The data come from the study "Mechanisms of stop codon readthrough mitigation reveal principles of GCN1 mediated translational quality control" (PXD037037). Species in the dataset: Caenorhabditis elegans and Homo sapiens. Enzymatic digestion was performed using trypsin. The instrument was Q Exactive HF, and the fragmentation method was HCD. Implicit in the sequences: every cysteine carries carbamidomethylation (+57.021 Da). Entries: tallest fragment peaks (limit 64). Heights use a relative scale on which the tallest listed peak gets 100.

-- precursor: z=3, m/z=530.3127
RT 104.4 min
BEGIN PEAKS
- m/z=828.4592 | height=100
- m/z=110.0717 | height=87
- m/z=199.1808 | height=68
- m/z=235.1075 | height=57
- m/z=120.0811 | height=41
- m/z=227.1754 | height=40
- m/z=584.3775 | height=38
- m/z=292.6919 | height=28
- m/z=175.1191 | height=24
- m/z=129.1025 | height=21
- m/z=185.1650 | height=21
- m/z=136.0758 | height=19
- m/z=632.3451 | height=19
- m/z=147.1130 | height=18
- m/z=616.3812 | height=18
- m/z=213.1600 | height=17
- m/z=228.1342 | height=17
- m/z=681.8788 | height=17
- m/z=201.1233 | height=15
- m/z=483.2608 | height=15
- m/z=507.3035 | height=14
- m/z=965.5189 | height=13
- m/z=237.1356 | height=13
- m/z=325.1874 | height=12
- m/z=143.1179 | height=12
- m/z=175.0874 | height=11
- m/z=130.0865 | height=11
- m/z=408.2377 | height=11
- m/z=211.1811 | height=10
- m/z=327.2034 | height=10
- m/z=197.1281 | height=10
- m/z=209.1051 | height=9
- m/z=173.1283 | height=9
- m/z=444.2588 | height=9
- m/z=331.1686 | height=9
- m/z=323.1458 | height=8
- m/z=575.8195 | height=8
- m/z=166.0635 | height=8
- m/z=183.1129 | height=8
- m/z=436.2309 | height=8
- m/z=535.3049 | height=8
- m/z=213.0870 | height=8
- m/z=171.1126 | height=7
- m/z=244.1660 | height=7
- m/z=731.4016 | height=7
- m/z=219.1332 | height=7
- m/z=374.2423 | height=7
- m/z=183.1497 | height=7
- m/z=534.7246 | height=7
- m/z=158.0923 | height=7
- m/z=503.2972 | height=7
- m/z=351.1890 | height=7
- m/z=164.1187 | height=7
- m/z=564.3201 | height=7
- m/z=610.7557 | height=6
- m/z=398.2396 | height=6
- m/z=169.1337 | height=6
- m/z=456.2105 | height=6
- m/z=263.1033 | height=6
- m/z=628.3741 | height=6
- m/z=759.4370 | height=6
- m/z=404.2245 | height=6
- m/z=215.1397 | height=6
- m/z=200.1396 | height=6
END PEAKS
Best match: ILVLNAHPDIVAASR
How sure: high
PTMs: none | Formula: C71H121N21O20 | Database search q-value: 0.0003 | From protein: rRNA biogenesis protein RRP5 (let-716, Q18038) | Location: 310-324 | Precursor neutral mass: 1587.916 Da
Annotated peaks: 110.0717: immonium H, 143.1179: internal VA-CO, 158.0923: y1-NH3, 171.1126: internal VA, 175.1191: y1, 185.1650: internal LV-CO, 199.1808: a2, 200.1396: internal LN-CO, 209.1051: internal AH, 213.0870: internal PD, 213.1600: internal LV, 227.1754: b2, 228.1342: internal LN, 323.1458: internal NAH, 327.2034: internal VLN, 398.2396: internal VLNA, 404.2245: y4, 436.2309: internal LNAH, 483.2608: y9++, 503.2972: y5, 535.3049: b10-NH3++, 616.3812: y6, 632.3451: y12++, 681.8788: y13++, 731.4016: y7, 828.4592: y8, 965.5189: y9